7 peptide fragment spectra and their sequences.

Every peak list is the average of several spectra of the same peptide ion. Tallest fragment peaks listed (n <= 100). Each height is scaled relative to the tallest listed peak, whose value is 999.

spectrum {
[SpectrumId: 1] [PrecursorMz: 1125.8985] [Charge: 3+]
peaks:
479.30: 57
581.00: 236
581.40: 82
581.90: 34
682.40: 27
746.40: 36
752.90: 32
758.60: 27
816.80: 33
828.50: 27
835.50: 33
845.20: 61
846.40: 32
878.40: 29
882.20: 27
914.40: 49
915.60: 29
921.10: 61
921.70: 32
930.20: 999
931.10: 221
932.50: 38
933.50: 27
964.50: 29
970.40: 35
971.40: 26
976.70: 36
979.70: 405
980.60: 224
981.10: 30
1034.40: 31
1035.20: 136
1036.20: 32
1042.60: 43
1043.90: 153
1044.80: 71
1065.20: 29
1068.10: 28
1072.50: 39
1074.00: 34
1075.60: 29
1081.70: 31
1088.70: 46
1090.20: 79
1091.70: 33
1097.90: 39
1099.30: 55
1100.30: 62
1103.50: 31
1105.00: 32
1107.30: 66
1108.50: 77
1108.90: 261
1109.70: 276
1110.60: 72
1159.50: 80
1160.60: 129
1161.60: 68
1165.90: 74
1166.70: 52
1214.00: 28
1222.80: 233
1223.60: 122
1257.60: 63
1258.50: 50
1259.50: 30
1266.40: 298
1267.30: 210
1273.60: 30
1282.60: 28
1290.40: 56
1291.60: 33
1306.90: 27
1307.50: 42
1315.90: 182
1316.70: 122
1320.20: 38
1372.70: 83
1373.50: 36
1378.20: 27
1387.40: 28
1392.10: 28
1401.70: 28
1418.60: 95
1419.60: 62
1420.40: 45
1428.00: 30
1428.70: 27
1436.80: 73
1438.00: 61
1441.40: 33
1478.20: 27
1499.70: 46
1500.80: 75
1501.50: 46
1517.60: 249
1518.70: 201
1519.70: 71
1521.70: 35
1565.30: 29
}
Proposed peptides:
- VFSAVELVSNIMQVPEEETIPVEKLDGSC[+57.0215]R - 99%
Assignments: 1160.60 = y10; 581.00 = y10²⁺; 930.20 = y16²⁺; 979.70 = y17²⁺; 1222.80 = y21²⁺; 1266.40 = y22²⁺; 1315.90 = y23²⁺; 1565.30 = y28²⁺; 746.40 = b7; 932.50 = b9; 1159.50 = b11; 1418.60 = b13; 1517.60 = b14; 1499.70 = b14-H2O; 1043.90 = y18²⁺ or y28³⁺; 1108.90 = y19²⁺ or b20²⁺; 933.50 = b9+i; 1161.60 = y10+i; 1419.60 = b13+i; 1518.70 = b14+i

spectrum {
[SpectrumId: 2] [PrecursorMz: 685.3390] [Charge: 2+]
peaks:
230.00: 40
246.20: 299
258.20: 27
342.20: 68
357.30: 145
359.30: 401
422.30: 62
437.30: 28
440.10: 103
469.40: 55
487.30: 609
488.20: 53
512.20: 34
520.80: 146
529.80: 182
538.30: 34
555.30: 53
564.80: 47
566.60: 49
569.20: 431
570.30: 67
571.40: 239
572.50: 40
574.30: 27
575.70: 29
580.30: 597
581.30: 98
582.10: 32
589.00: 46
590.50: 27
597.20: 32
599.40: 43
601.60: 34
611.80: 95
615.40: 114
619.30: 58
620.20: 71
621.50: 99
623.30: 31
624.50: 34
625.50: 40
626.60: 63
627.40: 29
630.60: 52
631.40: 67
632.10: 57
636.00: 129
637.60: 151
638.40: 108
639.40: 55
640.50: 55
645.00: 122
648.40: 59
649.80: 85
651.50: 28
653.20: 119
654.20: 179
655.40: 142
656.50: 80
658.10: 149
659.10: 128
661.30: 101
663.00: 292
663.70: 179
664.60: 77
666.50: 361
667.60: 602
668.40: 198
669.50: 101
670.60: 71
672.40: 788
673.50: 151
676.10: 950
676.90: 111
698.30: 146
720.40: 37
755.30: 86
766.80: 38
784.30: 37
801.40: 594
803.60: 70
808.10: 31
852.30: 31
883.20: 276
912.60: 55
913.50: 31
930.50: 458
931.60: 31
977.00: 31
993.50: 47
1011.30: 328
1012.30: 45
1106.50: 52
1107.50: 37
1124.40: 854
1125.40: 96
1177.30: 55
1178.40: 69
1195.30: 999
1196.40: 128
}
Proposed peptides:
- Q[-17.0265]VTQEEGQQLAR - 99%
Assignments: 246.20 = y2; 359.30 = y3; 487.30 = y4; 615.40 = y5; 672.40 = y6; 801.40 = y7; 930.50 = y8; 529.80 = y9²⁺; 580.30 = y10²⁺; 440.10 = b4; 569.20 = b5; 698.30 = b6; 755.30 = b7; 883.20 = b8; 1011.30 = b9; 1124.40 = b10; 1195.30 = b11; 342.20 = y3-NH3; 784.30 = y7-NH3; 422.30 = b4-H2O; 993.50 = b9-H2O; 1106.50 = b10-H2O; 676.10 = precursor-H2O²⁺; 488.20 = y4+i; 570.30 = b5+i; 673.50 = y6+i; 931.60 = y8+i; 1012.30 = b9+i; 1125.40 = b10+i; 1196.40 = b11+i

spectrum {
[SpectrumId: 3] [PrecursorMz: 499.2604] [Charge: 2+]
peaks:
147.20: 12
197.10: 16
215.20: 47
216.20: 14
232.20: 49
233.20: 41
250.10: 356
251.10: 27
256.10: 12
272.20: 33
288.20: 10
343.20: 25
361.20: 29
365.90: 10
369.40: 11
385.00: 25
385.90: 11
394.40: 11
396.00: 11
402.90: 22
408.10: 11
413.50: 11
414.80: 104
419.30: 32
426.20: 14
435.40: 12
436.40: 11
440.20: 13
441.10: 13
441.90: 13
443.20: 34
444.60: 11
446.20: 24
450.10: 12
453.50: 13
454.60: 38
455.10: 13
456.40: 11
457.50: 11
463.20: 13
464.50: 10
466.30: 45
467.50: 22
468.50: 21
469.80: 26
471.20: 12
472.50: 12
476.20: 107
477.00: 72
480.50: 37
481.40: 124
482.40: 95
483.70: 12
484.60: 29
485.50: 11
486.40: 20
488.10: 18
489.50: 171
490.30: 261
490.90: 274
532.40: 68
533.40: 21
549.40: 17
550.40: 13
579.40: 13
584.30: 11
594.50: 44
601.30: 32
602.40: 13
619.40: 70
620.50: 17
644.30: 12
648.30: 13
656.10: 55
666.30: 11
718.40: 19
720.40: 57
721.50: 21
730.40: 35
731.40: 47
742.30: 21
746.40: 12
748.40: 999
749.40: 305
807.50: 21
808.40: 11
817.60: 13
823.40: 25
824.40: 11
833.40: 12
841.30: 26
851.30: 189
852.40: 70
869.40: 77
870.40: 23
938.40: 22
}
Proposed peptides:
- RVYLSECK - 99%
Assignments: 250.10 = y2; 466.30 = y4; 742.30 = y6; 419.30 = b3; 532.40 = b4; 619.40 = b5; 748.40 = b6; 851.30 = b7; 232.20 = y2-H2O; 361.20 = y3-H2O; 601.30 = b5-H2O; 730.40 = b6-H2O; 731.40 = b6-NH3; 720.40 = a6; 490.30 = precursor-H2O²⁺; 533.40 = b4+i; 620.50 = b5+i; 749.40 = b6+i; 852.40 = b7+i

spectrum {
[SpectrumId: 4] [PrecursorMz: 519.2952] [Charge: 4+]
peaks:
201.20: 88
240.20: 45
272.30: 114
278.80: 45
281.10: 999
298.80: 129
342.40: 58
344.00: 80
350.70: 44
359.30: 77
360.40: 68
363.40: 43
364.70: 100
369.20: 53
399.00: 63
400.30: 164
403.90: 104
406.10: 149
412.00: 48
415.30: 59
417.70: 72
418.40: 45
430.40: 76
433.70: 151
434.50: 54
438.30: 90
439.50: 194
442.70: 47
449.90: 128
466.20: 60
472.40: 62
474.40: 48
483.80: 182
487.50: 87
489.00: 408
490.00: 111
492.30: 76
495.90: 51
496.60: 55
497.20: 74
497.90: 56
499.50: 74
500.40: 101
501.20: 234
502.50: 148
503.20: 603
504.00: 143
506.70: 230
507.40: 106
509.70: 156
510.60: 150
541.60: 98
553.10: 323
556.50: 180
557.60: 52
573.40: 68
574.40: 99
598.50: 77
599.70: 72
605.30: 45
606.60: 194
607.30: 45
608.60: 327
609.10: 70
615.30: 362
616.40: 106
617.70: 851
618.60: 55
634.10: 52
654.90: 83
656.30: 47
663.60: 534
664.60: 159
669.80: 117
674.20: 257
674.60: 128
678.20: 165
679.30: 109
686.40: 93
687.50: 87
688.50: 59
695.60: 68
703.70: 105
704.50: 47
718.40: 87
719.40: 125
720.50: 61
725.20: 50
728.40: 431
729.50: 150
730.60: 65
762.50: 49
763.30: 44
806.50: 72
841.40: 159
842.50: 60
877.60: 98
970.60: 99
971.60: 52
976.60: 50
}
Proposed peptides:
- RC[+57.0215]LANLIEKVASYGVKPR - 99%
Assignments: 272.30 = y2; 400.30 = y3; 556.50 = y5; 719.40 = y6; 806.50 = y7; 403.90 = y7²⁺; 877.60 = y8; 439.50 = y8²⁺; 976.60 = y9; 489.00 = y9²⁺; 553.10 = y10²⁺; 617.70 = y11²⁺; 674.20 = y12²⁺; 501.20 = b4; 615.30 = b5; 728.40 = b6; 364.70 = b6²⁺; 841.40 = b7; 970.60 = b8; 557.60 = y5+i; 616.40 = b5+i; 720.50 = y6+i; 729.50 = b6+i; 842.50 = b7+i; 971.60 = b8+i

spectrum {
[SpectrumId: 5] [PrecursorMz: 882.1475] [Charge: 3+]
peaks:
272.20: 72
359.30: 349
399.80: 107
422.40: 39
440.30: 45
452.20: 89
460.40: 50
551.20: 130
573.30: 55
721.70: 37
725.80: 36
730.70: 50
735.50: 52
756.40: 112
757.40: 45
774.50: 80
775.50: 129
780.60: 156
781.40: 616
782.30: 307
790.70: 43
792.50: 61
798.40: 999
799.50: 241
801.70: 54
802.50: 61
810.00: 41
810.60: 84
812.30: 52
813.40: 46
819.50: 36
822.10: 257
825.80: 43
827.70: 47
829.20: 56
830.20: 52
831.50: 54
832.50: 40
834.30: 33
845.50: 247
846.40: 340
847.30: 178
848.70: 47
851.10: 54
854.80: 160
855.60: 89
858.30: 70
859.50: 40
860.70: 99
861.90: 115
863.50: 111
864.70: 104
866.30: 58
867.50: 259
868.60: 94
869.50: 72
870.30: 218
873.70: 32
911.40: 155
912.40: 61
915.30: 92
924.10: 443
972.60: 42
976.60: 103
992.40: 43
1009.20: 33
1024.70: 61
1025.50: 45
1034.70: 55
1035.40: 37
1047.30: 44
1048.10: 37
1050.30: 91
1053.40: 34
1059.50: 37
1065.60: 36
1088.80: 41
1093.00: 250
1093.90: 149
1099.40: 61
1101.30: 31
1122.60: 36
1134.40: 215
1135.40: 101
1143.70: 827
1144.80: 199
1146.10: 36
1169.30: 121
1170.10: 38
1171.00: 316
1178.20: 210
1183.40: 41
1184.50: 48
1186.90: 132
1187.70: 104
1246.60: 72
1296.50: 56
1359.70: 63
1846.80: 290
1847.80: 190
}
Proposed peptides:
- Q[-17.0265]GGLLVNFHPSILTC[+57.0215]LLPQLTSPR - 99%
Assignments: 272.20 = y2; 359.30 = y3; 573.30 = y5; 798.40 = y7; 399.80 = y7²⁺; 911.40 = y8; 1024.70 = y9; 1184.50 = y10; 756.40 = y13²⁺; 848.70 = y15²⁺; 845.50 = y23³⁺; 452.20 = b5; 551.20 = b6; 812.30 = b8; 1246.60 = b12; 1359.70 = b13; 810.60 = b15²⁺; 867.50 = b16²⁺; 1846.80 = b17; 924.10 = b17²⁺; 972.60 = b18²⁺; 1093.00 = b20²⁺; 1143.70 = b21²⁺; 1186.90 = b22²⁺; 781.40 = y7-NH3; 1178.20 = b22-H2O²⁺; 915.30 = b17-H2O²⁺ or b17-NH3²⁺; 782.30 = y7-NH3+i; 799.50 = y7+i; 912.40 = y8+i; 1025.50 = y9+i; 1847.80 = b17+i

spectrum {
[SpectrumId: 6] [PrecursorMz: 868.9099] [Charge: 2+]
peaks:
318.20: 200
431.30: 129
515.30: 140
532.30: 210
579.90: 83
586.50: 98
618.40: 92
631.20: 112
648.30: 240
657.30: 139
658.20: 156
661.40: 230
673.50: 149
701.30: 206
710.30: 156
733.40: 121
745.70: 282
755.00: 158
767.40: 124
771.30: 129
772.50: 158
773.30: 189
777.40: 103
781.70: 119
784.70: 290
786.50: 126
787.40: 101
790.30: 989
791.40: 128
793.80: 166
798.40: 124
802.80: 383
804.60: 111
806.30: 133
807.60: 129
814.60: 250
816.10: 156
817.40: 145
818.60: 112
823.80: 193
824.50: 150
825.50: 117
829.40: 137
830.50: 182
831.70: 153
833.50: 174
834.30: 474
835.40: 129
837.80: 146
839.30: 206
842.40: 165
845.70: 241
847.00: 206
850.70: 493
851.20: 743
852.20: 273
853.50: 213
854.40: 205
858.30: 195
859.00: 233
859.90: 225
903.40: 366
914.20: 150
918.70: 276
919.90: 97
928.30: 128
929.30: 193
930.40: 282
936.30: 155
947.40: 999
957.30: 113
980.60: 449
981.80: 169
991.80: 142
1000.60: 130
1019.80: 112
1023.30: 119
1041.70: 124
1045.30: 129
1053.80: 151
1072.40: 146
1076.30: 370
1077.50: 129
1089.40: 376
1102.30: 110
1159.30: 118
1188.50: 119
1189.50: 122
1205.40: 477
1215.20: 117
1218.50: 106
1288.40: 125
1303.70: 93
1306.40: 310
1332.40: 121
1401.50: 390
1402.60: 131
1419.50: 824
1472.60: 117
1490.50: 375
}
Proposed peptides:
- VSAFNEWIEETIANN - 99%
Assignments: 318.20 = y3; 431.30 = y4; 532.30 = y5; 661.40 = y6; 790.30 = y7; 903.40 = y8; 1089.40 = y9; 1218.50 = y10; 1332.40 = y11; 648.30 = b6; 834.30 = b7; 947.40 = b8; 1076.30 = b9; 1205.40 = b10; 1306.40 = b11; 1419.50 = b12; 1490.50 = b13; 631.20 = b6-NH3; 929.30 = b8-H2O; 930.40 = b8-NH3; 1188.50 = b10-NH3; 1288.40 = b11-H2O; 1401.50 = b12-H2O; 1472.60 = b13-H2O; 791.40 = y7+i; 835.40 = b7+i; 1077.50 = b9+i

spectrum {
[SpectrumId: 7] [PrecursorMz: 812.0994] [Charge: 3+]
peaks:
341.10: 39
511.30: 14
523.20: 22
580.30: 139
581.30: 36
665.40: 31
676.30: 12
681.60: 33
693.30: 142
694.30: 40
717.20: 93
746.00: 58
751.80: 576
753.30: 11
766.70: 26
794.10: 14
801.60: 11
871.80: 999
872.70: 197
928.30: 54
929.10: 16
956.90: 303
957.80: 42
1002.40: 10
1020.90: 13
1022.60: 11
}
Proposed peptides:
- Q[-17.0265]APDQGLPLVAPILNAHQPSTQR - 90%
Assignments: 681.60 = y12²⁺; 717.20 = y13²⁺; 766.70 = y14²⁺; 871.80 = y16²⁺; 928.30 = y17²⁺; 956.90 = y18²⁺; 751.80 = y21³⁺; 523.20 = b5; 580.30 = b6; 693.30 = b7; 665.40 = a7; 581.30 = b6+i; 694.30 = b7+i

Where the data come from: The sample is from Rattus norvegicus. Dissociation method: CID. Expect fragment mass errors of up to 0.5 m/z.